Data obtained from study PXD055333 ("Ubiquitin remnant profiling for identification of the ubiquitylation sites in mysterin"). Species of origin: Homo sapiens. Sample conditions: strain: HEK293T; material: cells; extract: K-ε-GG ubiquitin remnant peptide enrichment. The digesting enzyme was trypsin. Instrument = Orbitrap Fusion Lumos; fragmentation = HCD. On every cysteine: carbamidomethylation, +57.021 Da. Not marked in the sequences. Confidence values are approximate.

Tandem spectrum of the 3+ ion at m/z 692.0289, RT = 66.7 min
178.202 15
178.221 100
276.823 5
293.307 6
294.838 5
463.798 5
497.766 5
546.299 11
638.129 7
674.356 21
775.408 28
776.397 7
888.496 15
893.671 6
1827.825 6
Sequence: EK[GG]SVAGQVCLITGAGSGLGR [low]
Neutral mass: 2073.065 Da
Identified fragments: 775.408 is y9, 674.356 is y8, 888.496 is y10, 546.299 is y6